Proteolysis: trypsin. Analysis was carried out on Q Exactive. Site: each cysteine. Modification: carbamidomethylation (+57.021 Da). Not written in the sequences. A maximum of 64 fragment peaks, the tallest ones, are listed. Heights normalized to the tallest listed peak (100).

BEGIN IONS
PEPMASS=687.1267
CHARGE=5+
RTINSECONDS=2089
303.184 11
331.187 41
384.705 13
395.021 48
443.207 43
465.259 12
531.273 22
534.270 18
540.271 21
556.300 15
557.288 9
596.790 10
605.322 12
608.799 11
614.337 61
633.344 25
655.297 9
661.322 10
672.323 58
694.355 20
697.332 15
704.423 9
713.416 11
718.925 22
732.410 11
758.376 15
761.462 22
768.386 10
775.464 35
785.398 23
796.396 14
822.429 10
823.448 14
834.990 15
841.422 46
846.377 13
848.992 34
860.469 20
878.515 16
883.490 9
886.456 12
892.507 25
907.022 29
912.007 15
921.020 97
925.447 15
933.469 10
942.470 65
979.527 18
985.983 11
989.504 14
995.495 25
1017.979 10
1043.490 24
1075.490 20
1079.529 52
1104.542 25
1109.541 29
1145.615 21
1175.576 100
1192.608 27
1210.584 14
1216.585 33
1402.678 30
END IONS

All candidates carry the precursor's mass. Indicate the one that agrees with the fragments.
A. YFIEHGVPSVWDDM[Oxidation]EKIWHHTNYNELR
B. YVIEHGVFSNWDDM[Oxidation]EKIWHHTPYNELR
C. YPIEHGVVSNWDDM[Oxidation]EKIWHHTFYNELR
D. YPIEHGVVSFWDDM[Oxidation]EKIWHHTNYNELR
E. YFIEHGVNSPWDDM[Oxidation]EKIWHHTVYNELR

Best fit: C

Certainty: high
Peaks accounted for:
internal PIEHG 534.270
y8++ 540.271
y9++ 608.799
y5+ 694.355
b6+ 697.332
y11++ 758.376
b7+ 796.396
y12++ 822.429
y6+ 841.422
y19+++ 846.377
y7-NH3+ 925.447
y7+ 942.470
y15-CH4SO++ 985.983
y15++ 1017.979
y16-CH4SO++ 1043.490
y16++ 1075.490
y8+ 1079.529
y9+ 1216.585
y10+ 1402.678
Looks chimeric with: VVADEFVPWPSK [z=2] - b6+ 661.322, y7+ 860.469, y8+ 989.504, y9+ 1104.542, y10+ 1175.576